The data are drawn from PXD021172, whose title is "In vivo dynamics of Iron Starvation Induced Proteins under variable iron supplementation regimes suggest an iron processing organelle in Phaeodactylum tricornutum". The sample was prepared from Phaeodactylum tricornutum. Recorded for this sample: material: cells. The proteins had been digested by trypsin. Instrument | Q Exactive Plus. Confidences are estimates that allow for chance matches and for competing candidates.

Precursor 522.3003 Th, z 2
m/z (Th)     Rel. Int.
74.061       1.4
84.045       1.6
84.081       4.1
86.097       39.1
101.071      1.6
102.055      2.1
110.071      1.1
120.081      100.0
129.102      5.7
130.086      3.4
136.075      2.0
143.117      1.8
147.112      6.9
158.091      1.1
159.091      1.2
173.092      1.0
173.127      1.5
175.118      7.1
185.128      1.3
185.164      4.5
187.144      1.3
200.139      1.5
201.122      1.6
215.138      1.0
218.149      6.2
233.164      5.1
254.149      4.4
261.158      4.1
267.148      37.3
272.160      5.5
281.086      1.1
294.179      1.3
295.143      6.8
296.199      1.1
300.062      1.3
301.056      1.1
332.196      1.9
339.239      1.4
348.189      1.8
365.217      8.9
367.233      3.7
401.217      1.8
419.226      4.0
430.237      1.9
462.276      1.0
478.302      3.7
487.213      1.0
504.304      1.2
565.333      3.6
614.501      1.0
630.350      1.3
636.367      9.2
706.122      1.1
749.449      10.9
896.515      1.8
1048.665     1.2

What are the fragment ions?
147.11 [y1 +K] | 218.15 [y2 +A] | 365.22 [y3 +F] | 478.30 [y4 +L] | 565.33 [y5 +S] | 636.37 [y6 +A] | 749.45 [y7 +L] | 896.52 [y8 +F] | 295.14 [b2 +FF] | 129.10 [y1-H2O] | 130.09 [y1-NH3] | 200.14 [y2-H2O] | 201.12 [y2-NH3] | 348.19 [y3-NH3] | 267.15 [a2] | 185.13 [internal LA] | 233.16 [internal FL-CO] | 254.15 [internal LAS-H2O] | 261.16 [internal FL] | 272.16 [internal LAS] | 332.20 [internal FLA] | 419.23 [internal FLAS] | 84.08 [immonium K-NH3] | 86.10 [immonium L/I] | 120.08 [immonium F]

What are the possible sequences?
FFLASLFAK
Assignment confidence: 99%

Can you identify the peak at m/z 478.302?
The signal at m/z 478.302 is annotated y4: the last 4 residues (LFAK), charge 1+.

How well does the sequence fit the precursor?
The theoretical m/z is 522.2999, which gives an error of +0.9 ppm.

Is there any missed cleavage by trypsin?
No missed sites.

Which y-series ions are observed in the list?
y1, y2, y3, y4, y5, y6, y7 and y8.